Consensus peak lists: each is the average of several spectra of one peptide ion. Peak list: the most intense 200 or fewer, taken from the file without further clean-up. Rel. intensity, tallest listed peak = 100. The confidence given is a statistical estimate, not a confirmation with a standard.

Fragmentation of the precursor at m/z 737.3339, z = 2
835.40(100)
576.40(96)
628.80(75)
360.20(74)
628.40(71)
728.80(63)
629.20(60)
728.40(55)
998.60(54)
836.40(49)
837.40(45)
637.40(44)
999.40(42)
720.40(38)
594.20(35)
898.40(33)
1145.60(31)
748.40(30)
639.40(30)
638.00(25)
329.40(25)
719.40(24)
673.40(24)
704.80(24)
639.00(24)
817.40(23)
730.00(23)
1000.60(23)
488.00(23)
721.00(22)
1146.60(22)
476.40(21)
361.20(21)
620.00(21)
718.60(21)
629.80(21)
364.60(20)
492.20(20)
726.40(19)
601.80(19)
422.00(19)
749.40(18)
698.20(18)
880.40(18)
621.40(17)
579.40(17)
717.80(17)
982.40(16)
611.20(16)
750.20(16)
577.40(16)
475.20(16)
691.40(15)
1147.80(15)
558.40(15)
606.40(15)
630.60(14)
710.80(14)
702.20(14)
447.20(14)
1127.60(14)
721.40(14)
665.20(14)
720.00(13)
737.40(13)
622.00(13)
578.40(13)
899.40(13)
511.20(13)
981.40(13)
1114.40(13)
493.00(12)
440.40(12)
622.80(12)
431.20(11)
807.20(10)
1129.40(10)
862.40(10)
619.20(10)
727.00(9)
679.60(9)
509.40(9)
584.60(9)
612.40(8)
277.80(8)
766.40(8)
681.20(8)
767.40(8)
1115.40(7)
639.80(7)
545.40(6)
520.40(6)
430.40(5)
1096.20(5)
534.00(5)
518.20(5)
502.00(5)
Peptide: AEQFYSGDTDGKR
P(correct): 99%
Next best: none found
Chemical formula: C62H92N18O24
Intensity explained: 39%
Bond coverage: 9 of 12
Residues the ladder does not order: A1-E2, G11-R13
Matched peaks: 360.20 y3, 361.20 y3 13C, 475.20 y4, 476.40 b4, 576.40 y5, 577.40 y5 13C, 621.40 b5-H2O, 637.40 y11^2, 639.40 b5, 691.40 y6, 726.40 b6, 728.80 precursor-H2O^2, 748.40 y7, 749.40 y7 13C, 766.40 b7-NH3, 835.40 y8, 836.40 y8 13C, 880.40 b8-H2O, 898.40 b8, 899.40 b8 13C, 981.40 b9-H2O or y9-NH3, 982.40 b9-NH3, 998.60 y9, 1114.40 b10, 1115.40 b10 13C, 1145.60 y10, 1146.60 y10 13C

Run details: Sample species: Danio rerio. Precursor fragmentation: CID. Expect fragment mass errors of up to 0.5 m/z.